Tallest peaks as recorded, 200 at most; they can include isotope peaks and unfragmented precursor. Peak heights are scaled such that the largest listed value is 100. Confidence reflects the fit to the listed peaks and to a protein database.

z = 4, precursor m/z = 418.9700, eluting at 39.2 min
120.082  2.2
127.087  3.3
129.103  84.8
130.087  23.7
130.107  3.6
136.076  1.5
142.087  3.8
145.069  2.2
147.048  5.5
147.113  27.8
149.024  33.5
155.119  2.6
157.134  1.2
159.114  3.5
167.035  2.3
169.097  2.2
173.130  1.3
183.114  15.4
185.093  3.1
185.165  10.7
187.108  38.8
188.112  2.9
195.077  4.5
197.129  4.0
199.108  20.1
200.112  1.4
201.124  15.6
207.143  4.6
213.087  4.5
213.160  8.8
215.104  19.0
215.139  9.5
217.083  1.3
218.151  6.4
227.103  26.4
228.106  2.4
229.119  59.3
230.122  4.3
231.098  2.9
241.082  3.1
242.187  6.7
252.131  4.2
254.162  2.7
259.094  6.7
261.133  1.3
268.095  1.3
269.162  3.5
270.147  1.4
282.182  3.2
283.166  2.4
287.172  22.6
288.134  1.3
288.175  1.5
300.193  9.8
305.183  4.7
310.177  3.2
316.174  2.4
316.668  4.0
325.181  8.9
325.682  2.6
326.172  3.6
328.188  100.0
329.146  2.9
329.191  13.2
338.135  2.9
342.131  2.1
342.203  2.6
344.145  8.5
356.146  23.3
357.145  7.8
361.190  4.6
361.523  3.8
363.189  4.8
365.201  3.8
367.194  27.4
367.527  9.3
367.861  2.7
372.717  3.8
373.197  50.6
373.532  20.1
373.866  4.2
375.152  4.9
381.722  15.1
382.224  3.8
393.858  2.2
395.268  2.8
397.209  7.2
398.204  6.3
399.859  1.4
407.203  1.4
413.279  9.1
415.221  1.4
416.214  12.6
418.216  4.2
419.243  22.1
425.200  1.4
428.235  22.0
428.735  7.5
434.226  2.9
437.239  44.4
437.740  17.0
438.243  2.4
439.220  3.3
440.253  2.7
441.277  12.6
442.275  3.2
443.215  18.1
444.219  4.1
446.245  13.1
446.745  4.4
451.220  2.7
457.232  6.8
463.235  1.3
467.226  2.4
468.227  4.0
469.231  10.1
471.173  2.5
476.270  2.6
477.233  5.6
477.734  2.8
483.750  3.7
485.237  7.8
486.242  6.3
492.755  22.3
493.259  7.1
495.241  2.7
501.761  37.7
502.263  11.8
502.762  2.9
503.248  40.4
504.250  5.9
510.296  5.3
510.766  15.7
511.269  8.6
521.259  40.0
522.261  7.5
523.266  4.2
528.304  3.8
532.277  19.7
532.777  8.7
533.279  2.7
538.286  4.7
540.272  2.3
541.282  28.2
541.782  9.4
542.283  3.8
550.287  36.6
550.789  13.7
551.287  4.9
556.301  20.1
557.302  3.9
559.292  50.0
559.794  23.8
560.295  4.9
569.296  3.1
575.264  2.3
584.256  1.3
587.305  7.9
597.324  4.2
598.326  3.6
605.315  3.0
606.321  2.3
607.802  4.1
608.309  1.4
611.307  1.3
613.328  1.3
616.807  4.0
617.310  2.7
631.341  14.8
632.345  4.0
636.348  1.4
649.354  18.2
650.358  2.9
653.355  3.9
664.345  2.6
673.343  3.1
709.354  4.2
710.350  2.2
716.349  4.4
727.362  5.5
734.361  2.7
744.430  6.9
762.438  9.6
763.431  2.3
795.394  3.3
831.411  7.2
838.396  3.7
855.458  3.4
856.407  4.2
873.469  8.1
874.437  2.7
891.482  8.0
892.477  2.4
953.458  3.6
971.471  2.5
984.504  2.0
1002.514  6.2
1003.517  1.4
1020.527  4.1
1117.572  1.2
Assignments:
- 129.10: y1-18
- 130.09: y1-17
- 130.11: y1-18 13C
- 147.11: y1
- 185.09: int(DP-28)
- 185.17: int(VL-28)
- 187.11: int(DV-28)
- 188.11: int(DV-28) 13C
- 199.11: int(PE-28)
- 200.11: int(PE-28) 13C
- 201.12: a2
- 213.09: int(DP)
- 213.16: int(VL)
- 215.10: int(DV)
- 217.08: int(SE)
- 218.15: y2
- 227.10: int(PE)
- 228.11: int(PE) 13C
- 229.12: b2
- 230.12: b2 13C
- 231.10: int(EE-28)
- 241.08: int(EE-18)
- 242.19: int(LK)
- 252.13: y5-18^2+
- 259.09: int(EE)
- 261.13: y5^2+
- 287.17: y3-18
- 288.18: y3-18 13C
- 300.19: a3
- 305.18: y3
- 310.18: b3-18
- 316.17: y6-18^2+
- 316.67: y6-17^2+
- 325.18: y6^2+
- 325.68: y6^2+ 13C
- 326.17: int(LDP)
- 328.19: b3
- 329.19: b3 13C
- 338.14: int(PEE-18)
- 342.13: int(DPE)
- 356.15: int(PEE)
- 372.72: y7-18^2+
- 373.20: y10^3+
- 373.53: y10^3+ 13C
- 373.87: y10^3+ 13C2
- 375.15: int(SESA)
- 381.72: y7^2+
- 382.22: y7^2+ 13C
- 413.28: a4
- 416.21: y4-18
- 434.23: y4
- 437.24: y8-18^2+
- 437.74: y8-18^2+ 13C
- 438.24: y8-18^2+ 13C2
- 441.28: b4
- 443.22: int(DVLD)
- 444.22: int(DVLD) 13C
- 446.25: y8^2+
- 446.75: y8^2+ 13C
- 469.23: int(PEEL)
- 471.17: int(DPEE)
- 501.76: y9-18^2+
- 502.26: y9-18^2+ 13C
- 502.76: y9-18^2+ 13C2
- 503.25: y5-18
- 504.25: y5-18 13C
- 510.77: y9^2+
- 511.27: y9^2+ 13C
- 521.26: y5
- 522.26: y5 13C
- 523.27: y5 13C2
- 528.30: a5
- 538.29: b5-18
- 550.29: y10-18^2+
- 550.79: y10-18^2+ 13C
- 551.29: y10-18^2+ 13C2
- 556.30: b5
- 557.30: b5 13C
- 559.29: y10^2+
- 559.79: y10^2+ 13C
- 560.30: y10^2+ 13C2
- 597.32: int(PEELK)
- 607.80: y11-18^2+
- 608.31: y11-18^2+ 13C
- 616.81: y11^2+
- 617.31: y11^2+ 13C
- 631.34: y6-18
- 632.35: y6-18 13C
- 649.35: y6
- 650.36: y6 13C
- 653.36: b6
- 664.35: y12-18^2+
- 673.34: y12^2+
- 744.43: y7-18
- 762.44: y7
- 873.47: y8-18
- 891.48: y8
- 892.48: y8 13C
- 1002.51: y9-18
- 1003.52: y9-18 13C
- 1020.53: y9
- 1117.57: y10
Top candidate: IDVLDPEELKSESAK 90%
Modifications: none | Chemical formula: C72H121N17O28 | Share of listed intensity explained: 71% | Cleavages seen: 13 of 14 | Protein match: Protein PBDC1 (PBDC1, Q9BVG4) | Residues: 84-98 | Order taken from the database: I1-D2

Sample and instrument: Source organism: Homo sapiens. enzyme=trypsin. Fragmentation was done with HCD.